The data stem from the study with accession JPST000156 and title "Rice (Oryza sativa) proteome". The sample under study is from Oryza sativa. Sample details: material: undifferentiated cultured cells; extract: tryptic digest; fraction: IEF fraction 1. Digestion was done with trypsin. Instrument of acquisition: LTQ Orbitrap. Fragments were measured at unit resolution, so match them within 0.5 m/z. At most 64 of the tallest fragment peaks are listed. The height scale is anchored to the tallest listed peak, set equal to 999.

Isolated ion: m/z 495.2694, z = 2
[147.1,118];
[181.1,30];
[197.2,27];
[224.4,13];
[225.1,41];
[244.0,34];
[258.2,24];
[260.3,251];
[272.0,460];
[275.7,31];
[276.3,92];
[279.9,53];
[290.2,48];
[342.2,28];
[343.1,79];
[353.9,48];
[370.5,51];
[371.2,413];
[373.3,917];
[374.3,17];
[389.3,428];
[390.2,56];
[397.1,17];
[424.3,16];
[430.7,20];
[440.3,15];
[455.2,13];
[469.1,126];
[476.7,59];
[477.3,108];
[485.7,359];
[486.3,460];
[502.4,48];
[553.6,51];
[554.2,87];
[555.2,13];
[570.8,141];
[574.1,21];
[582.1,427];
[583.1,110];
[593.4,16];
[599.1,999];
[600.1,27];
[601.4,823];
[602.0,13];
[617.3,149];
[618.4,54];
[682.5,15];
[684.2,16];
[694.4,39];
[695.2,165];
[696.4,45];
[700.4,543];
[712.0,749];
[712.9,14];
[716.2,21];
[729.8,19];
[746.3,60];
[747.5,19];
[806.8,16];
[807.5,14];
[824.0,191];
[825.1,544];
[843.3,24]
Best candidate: EC[Carbamidomethyl]VDLLLK
Certainty: 0.99
PTMs: carbamidomethylation on C2 | Precursor error: -2.1 ppm | Intensity explained: 43% | Residues whose order the peaks leave open: E1-C2, D4-L5
Peak identities: y1 = 147.1; y2 = 260.3; b2-H2O = 272.0; b2 = 290.2; b3-H2O = 371.2; y3 = 373.3; y3 iso1 = 374.3; b3 = 389.3; b3 iso1 = 390.2; y5 = 601.4; b5 = 617.3; b5 iso1 = 618.4; y6 = 700.4; b7 = 843.3